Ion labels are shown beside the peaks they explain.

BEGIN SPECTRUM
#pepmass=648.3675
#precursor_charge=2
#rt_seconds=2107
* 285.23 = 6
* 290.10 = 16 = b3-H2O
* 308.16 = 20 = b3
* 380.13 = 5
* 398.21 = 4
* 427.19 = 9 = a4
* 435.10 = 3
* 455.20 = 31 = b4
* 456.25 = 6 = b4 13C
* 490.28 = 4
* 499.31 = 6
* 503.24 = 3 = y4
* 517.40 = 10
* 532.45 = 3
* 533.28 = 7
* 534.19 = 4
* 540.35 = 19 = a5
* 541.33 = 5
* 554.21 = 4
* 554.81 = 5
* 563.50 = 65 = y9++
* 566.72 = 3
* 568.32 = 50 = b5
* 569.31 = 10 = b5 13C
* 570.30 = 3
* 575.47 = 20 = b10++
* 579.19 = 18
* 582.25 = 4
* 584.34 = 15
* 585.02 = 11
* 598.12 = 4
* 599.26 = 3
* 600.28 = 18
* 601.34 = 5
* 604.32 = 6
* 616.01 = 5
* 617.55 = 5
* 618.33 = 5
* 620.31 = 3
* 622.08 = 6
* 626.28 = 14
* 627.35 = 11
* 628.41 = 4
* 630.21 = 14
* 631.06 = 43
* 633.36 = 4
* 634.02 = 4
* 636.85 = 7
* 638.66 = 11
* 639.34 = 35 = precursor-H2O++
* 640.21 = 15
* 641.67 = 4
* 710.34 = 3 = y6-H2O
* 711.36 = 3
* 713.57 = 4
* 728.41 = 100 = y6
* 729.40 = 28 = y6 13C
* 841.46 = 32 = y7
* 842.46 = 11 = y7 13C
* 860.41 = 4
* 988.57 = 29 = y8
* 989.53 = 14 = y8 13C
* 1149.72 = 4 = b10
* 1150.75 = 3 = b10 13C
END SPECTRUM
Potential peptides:
- GIHFIPQRAEK (prob. 99%)
Calculated mass: 1294.7146 Da
Explained intensity: 61%
From protein: Sulfide-quinone reductase (BAE27_14210, A0A1E7YUC4)
Position in protein: 70-80
Order not shown by the fragments: G1-I2, P6-Q7, R8-E10

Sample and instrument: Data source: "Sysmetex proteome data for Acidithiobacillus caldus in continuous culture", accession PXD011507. Source organism: Acidithiobacillus caldus. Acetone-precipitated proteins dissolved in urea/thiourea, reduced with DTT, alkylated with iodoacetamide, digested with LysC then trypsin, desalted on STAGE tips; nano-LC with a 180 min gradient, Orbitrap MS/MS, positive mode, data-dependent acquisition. Conditions of this sample: strain: DSM 8584; genome: GCF_000175575.2; setting: axenic continuous culture, 38 °C; medium: Mackintosh basal salt medium with 5 mM potassium tetrathionate, pH 2.0. The peptides come from proteins digested with trypsin. These are CID spectra acquired on LTQ Orbitrap Elite. Low-resolution MS/MS; allow 0.5 m/z on fragment masses.